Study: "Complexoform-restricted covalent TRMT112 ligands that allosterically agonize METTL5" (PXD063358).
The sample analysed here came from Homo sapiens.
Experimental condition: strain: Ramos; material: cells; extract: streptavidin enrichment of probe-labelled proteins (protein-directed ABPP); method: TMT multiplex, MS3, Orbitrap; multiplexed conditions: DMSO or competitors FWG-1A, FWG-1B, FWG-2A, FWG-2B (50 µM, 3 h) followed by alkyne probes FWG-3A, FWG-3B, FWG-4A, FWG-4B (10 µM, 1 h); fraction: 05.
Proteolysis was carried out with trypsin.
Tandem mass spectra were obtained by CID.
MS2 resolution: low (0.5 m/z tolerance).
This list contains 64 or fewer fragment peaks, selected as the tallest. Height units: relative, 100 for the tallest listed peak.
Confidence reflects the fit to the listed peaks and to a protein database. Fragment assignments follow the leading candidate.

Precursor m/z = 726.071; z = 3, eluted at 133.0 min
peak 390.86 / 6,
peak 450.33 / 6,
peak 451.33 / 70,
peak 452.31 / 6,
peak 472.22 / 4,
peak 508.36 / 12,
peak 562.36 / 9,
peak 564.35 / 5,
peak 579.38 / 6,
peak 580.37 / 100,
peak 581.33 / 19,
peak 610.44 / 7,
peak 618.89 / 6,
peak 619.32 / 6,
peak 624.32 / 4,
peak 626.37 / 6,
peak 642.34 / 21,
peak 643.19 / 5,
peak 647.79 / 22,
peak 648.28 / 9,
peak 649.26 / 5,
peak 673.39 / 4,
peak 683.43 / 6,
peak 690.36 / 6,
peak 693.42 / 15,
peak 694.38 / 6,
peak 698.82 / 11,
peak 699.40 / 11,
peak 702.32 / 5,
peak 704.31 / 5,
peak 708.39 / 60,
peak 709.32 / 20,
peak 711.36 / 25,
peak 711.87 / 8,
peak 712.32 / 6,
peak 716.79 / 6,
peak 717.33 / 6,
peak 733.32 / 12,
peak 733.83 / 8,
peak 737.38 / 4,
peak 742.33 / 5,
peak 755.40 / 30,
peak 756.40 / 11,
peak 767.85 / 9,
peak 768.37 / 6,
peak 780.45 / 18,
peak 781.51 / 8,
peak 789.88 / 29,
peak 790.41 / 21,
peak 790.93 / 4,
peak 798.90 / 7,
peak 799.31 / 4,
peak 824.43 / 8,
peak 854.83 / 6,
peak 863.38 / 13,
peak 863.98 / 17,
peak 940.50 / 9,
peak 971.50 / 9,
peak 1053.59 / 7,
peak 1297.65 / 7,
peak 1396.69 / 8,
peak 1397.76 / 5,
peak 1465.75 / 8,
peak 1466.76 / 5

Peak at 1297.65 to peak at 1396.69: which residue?
It works out to 99.04, which fits valine (V) (residue mass 99.07).

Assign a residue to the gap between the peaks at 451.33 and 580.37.
Measured gap 129.04 versus residue mass 129.04: a match to glutamate (E).

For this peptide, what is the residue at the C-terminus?
Residue: lysine (K).

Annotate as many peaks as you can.
451.33 [y1]; 580.37 [y2]; 693.42 [y3]; 780.45 [y4]; 390.86 [y4 2+]; 618.89 [y8 2+]; 711.36 [y10 2+]; 767.85 [y11 2+]; 824.43 [y12 2+]; 472.22 [b4]; 642.34 [b6]; 755.40 [b7]; 940.50 [b9]; 1053.59 [b10]; 1297.65 [b12]; 1396.69 [b13]; 698.82 [b13 2+]; 742.33 [b14 2+]; 798.90 [b15 2+]; 863.38 [b16 2+]; 624.32 [b6-H2O]; 737.38 [b7-H2O]; 1465.75 [b14-H2O]; 733.32 [b14-H2O 2+]; 789.88 [b15-H2O 2+]; 562.36 [y2-H2O or y7 2+]; 452.31 [y1 iso1]; 581.33 [y2 iso1]; 643.19 [b6 iso1]; 694.38 [y3 iso1]; 756.40 [b7 iso1]; 781.51 [y4 iso1]; 1397.76 [b13 iso1]

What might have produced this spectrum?
TELQGLIGQLDEVSLEK[TMTpro]
Conf.: 0.99

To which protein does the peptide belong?
BAG family molecular chaperone regulator 5 (BAG5, Q9UL15), residues 308 to 324.

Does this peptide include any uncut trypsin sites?
None were missed.